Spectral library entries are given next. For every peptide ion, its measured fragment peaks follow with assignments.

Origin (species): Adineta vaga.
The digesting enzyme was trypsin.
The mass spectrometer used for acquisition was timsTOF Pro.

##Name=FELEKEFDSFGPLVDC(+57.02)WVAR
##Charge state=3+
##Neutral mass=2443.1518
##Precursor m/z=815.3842
| Mass | intensity | Ion |
| ---: | ---: | ---: |
| 246.156 | 0.08 | y2 |
| 586.799 | 0.22 | y10 2+ |
| 627.791 | 0.09 | b10-H2O 2+ |
| 651.303 | 0.07 |  |
| 656.302 | 0.07 | b11-H2O 2+ |
| 660.336 | 0.06 | y11 2+ |
| 660.831 | 0.06 |  |
| 665.304 | 0.11 | b11 2+ |
| 691.334 | 0.23 | y5 |
| 775.380 | 0.11 |  |
| 806.361 | 0.73 | y6 |
| 809.382 | 0.18 | precursor-H2O 3+ |
| 810.412 | 0.08 |  |
| 886.473 | 0.09 |  |
| 905.432 | 0.50 | y7 |
| 923.446 | 0.06 | b7 |
| 1018.508 | 0.08 | y8 |
| 1038.483 | 0.21 | b8 |
| 1049.559 | 0.06 |  |
| 1107.069 | 0.07 |  |
| 1107.481 | 0.10 |  |
| 1115.564 | 1.00 | y9 |
| 1172.586 | 0.18 | y10 |
| 1272.578 | 0.13 | b10 |
| 1426.660 | 0.13 | b12 |
| 1511.744 | 0.18 | a13 |
| 1521.714 | 0.09 | y13 |
| 1539.742 | 0.24 | b13 |
| 1639.815 | 0.12 |  |
| 1958.934 | 0.07 |  |
| 2054.951 | 0.06 | y17 |
| 2169.047 | 0.21 |  |
| 2208.957 | 0.06 |  |
| 2409.155 | 0.08 |  |
| 2435.110 | 0.07 |  |
| 2435.136 | 0.07 |  |
| 2443.163 | 0.21 |  |
| 2447.154 | 0.25 |  |
| 4691.339 | 0.19 |  |
| 5000.000 | 0.19 |  |
$$$$
P(correct): 90%

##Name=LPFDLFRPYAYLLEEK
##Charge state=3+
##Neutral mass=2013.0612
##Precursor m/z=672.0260
| Mass | intensity | Ion |
| ---: | ---: | ---: |
| 218.139 | 0.02 |  |
| 406.204 | 0.02 |  |
| 446.250 | 0.01 |  |
| 473.236 | 0.02 | b4 |
| 485.257 | 0.01 | b8-NH3 2+ |
| 504.771 | 0.01 |  |
| 518.281 | 0.02 | y4 |
| 554.287 | 0.02 | y9-H2O 2+ |
| 608.346 | 0.01 |  |
| 611.839 | 0.01 |  |
| 622.320 | 0.01 |  |
| 625.453 | 0.01 |  |
| 632.330 | 0.01 |  |
| 633.527 | 0.02 |  |
| 635.682 | 0.02 |  |
| 652.951 | 0.01 |  |
| 666.363 | 0.02 |  |
| 674.352 | 0.01 |  |
| 693.860 | 0.01 |  |
| 779.956 | 0.02 |  |
| 782.366 | 0.02 |  |
| 784.041 | 0.02 |  |
| 806.908 | 0.01 |  |
| 822.048 | 0.01 |  |
| 865.463 | 0.02 | y7 |
| 950.995 | 0.12 | y15 2+ |
| 1027.514 | 0.01 |  |
| 1281.684 | 0.03 | y10 |
| 1383.710 | 0.03 | b11 |
| 1428.747 | 0.07 | y11 |
| 1496.797 | 0.03 | b12 |
| 1541.837 | 0.07 | y12 |
| 1656.864 | 0.30 | y13 |
| 1777.980 | 0.03 |  |
| 1803.929 | 0.36 | y14 |
| 1882.985 | 0.04 | y15-H2O |
| 1900.983 | 0.24 | y15 |
| 1900.990 | 1.00 |  |
| 2014.072 | 0.58 | precursor |
| 3808.914 | 0.06 |  |
$$$$
P(correct): 99%